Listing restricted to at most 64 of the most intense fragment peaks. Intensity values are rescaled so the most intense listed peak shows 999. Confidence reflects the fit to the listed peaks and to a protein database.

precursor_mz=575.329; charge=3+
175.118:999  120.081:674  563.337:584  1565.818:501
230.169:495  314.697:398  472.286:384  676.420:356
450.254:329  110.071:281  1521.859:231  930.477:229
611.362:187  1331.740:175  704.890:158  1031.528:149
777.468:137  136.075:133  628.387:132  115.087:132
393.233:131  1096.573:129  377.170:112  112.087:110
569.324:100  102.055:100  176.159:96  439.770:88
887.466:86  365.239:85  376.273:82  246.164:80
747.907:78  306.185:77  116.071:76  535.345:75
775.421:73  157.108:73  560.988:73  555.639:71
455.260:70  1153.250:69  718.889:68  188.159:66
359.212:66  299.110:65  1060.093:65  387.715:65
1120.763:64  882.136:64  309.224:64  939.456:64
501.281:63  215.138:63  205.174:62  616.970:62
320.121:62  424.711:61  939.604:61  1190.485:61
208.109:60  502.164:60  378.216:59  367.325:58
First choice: [+229.1629]-YGLLTFGDRPSIR
ID confidence: almost certain
PTMs: a TMT 6/10/11-plex tag on the N-terminus
Molecular formula: C76[13C]4H127N20[15N]O21
Calculated monoisotopic mass: 1722.9620 Da
Bonds covered: 9 of 12
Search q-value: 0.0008
Taxon: Nematostella vectensis
Observed mass: 1722.965 Da
Explained peaks:
Imm-R-NH3	112.087
Imm-F	120.081
Imm-Y	136.075
y1-H2O	157.108
y1	175.118
int. LT	215.138
whole tag	230.169
y5-NH3²⁺	306.185
y5²⁺	314.697
int. FGD	320.121
a1	365.239
b1	393.233
b2	450.254
y4-NH3	455.260
y4	472.286
a3	535.345
b3	563.337
parent-H2O³⁺	569.324
y5-NH3	611.362
y5	628.387
b4	676.420
b11²⁺	718.889
b5	777.468
y8-NH3	930.477
y9-NH3	1031.528
y12	1331.740

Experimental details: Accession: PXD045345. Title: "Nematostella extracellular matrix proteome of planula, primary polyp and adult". In terms of species, the sample is from Nematostella vectensis. Experimental condition: material: decellularized mesoglea (extracellular matrix). Digestion protease: trypsin. The instrument in this experiment was Q Exactive.